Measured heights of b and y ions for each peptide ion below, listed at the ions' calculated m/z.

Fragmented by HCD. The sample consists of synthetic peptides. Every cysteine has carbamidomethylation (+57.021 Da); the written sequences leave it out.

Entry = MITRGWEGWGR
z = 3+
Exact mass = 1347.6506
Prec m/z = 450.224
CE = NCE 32
Peak,Mass,Rel. Int.,ion
1,175.119,13.0,y1+
2,232.140,6.0,y2+
3,245.132,3.0,b2+
4,418.220,4.0,y3+
5,475.241,23.0,y4+
6,502.246,5.0,y8++
7,552.770,100.0,y9++
8,604.284,7.0,y5+
9,609.312,77.0,y10++
10,745.381,3.0,b6+
11,790.363,1.0,y6+
12,847.385,9.0,y7+
END

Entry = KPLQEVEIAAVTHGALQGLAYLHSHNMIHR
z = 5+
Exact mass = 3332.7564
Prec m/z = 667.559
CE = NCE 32
Peak,Mass,Rel. Int.,ion
1,175.119,49.2,y1+
2,226.155,15.9,b2+
3,339.239,7.9,b3+
4,348.208,9.5,b6++
5,447.722,11.1,y7++
6,460.231,15.9,y11+++
7,516.251,42.8,y8++
8,540.308,9.5,b10++
9,556.302,9.5,y4+
10,572.793,25.4,y9++
11,596.340,46.0,b5+
12,654.325,49.2,y10++
13,670.345,20.6,y5+
14,685.687,28.6,y18+++
15,689.844,81.0,y11++
16,695.409,33.3,b6+
17,719.369,22.2,y19+++
18,737.407,27.0,b14++
19,746.385,17.5,y12++
20,752.392,28.6,y20+++
21,772.925,46.0,b15++
22,774.896,69.8,y13++
23,776.071,42.8,y21+++
24,799.750,60.3,y22+++
25,807.404,33.3,y6+
26,824.451,100.0,b7+
27,829.467,47.6,b16++
28,837.445,31.7,y23+++
29,838.926,14.3,y14++
30,880.459,27.0,y24+++
31,893.497,9.5,b17++
32,894.436,41.3,y7+
33,895.468,39.7,y15++
34,922.007,47.6,b18++
35,937.535,25.4,b8+
36,959.497,20.6,y17++
37,1014.068,11.1,b20++
38,1028.026,17.5,y18++
39,1031.495,20.6,y8+
40,1078.550,9.5,y19++
41,1079.609,11.1,b10+
END

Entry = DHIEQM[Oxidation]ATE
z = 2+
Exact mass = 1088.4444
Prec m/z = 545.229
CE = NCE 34
Peak,Mass,Rel. Int.,ion
1,148.060,78.0,y1+
2,249.108,93.0,y2+
3,253.093,100.0,b2+
4,312.143,22.0,b5++
5,320.145,3.0,y3+
6,366.177,43.0,b3+
7,385.661,94.0,b6++
8,421.179,7.0,b7++
9,471.703,31.0,b8++
10,495.220,42.0,b4+
11,623.278,67.0,b5+
12,770.314,49.0,b6+
13,841.351,34.0,b7+
14,942.399,5.0,b8+
END

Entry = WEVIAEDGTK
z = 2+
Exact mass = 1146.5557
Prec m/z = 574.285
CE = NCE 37
Peak,Mass,Rel. Int.,ion
1,147.113,22.0,y1+
2,248.160,13.0,y2+
3,305.182,81.0,y3+
4,316.129,100.0,b2+
5,415.198,15.0,b3+
6,420.209,52.0,y4+
7,528.282,3.0,b4+
8,549.251,35.0,y5+
9,620.289,93.0,y6+
10,733.373,73.0,y7+
11,832.441,79.0,y8+
12,961.484,33.0,y9+
END

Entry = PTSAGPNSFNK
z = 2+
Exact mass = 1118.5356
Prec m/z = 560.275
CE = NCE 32
Peak,Mass,Rel. Int.,ion
1,147.113,14.0,y1+
2,199.108,45.0,b2+
3,261.156,23.0,y2+
4,286.140,15.0,b3+
5,353.680,5.0,y6++
6,357.177,7.0,b4+
7,382.190,3.0,y7++
8,408.224,15.0,y3+
9,414.198,4.0,b5+
10,417.709,1.0,y8++
11,495.256,26.0,y4+
12,609.299,4.0,y5+
13,706.352,38.0,y6+
14,712.326,4.0,b8+
15,763.373,71.0,y7+
16,834.410,39.0,y8+
17,859.394,2.0,b9+
18,921.442,100.0,y9+
19,973.437,1.0,b10+
20,1022.490,68.0,y10+
END

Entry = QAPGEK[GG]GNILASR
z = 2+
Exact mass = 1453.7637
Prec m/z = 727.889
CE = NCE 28
Peak,Mass,Rel. Int.,ion
1,200.103,3.0,b2+
2,262.151,2.0,y2+
3,333.188,4.0,y3+
4,446.272,4.0,y4+
5,486.783,1.0,y8++
6,559.356,1.0,y5+
7,628.341,100.0,y11++
8,663.860,3.0,y12++
9,673.399,1.0,y6+
10,730.421,8.0,y7+
11,972.559,4.0,y8+
12,1158.623,3.0,y10+
13,1255.675,11.0,y11+
END

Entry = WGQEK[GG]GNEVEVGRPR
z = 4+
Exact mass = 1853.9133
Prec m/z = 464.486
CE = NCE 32
Peak,Mass,Rel. Int.,ion
1,175.119,7.0,y1+
2,243.151,5.0,y4++
3,272.172,6.0,y2+
4,292.685,20.0,y5++
5,357.206,28.0,y6++
6,372.167,5.0,b3+
7,406.741,46.0,y7++
8,471.262,41.0,y8++
9,501.209,7.0,b4+
10,528.283,24.0,y9++
11,537.945,5.0,y13+++
12,556.794,100.0,y10++
13,584.363,5.0,y5+
14,677.863,9.0,y11++
15,713.405,6.0,y6+
16,742.384,12.0,y12++
END

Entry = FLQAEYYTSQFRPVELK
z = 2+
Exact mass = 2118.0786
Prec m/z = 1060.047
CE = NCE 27
Peak,Mass,Rel. Int.,ion
1,260.197,50.0,y2+
2,261.160,25.0,b2+
3,389.218,75.0,b3+
4,460.255,50.0,b4+
5,585.361,50.0,y5+
6,589.298,50.0,b5+
7,752.361,25.0,b6+
8,865.930,25.0,b14++
9,929.970,100.0,y15++
10,1103.621,75.0,y9+
11,1204.668,100.0,y10+
12,1367.732,100.0,y11+
13,1530.795,100.0,y12+
14,1534.733,25.0,b12+
15,1659.838,50.0,y13+
16,1730.854,50.0,b14+
17,1859.896,25.0,b15+
END

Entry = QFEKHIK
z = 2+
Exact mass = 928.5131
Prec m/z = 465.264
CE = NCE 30
Peak,Mass,Rel. Int.,ion
1,147.113,100.0,y1+
2,260.197,51.0,y2+
3,392.211,19.0,b6++
4,397.256,46.0,y3+
5,401.235,9.0,y6++
6,405.177,6.0,b3+
7,525.351,29.0,y4+
8,654.393,51.0,y5+
9,783.415,16.0,b6+
10,801.462,28.0,y6+
END

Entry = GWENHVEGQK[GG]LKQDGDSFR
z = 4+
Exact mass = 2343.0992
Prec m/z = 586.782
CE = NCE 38
Peak,Mass,Rel. Int.,ion
1,175.119,32.0,y1+
2,244.108,61.0,b2+
3,322.187,10.0,y2+
4,409.219,82.0,y3+
5,476.728,19.0,y8++
6,524.246,13.0,y4+
7,533.270,5.0,y9++
8,581.268,80.0,y5+
9,619.978,20.0,y15+++
10,624.253,8.0,b5+
11,654.339,23.0,y10++
12,696.295,72.0,y6+
13,701.007,5.0,y17+++
14,723.321,6.0,b6+
15,746.879,33.0,y12++
16,811.400,46.0,y13++
17,824.353,100.0,y7+
18,860.934,27.0,y14++
19,929.464,11.0,y15++
20,952.448,72.0,y8+
21,1065.532,32.0,y9+
22,1307.670,7.0,y10+
END

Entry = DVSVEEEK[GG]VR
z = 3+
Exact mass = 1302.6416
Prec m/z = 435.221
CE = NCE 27
Peak,Mass,Rel. Int.,ion
1,175.119,15.0,y1+
2,215.103,28.0,b2+
3,258.666,1.0,y3++
4,274.187,17.0,y2+
5,302.135,4.0,b3+
6,323.188,2.0,y4++
7,387.709,2.0,y5++
8,452.230,12.0,y6++
9,501.764,10.0,y7++
10,516.325,20.0,y3+
11,545.280,19.0,y8++
12,645.368,28.0,y4+
13,774.410,45.0,y5+
14,903.453,100.0,y6+
END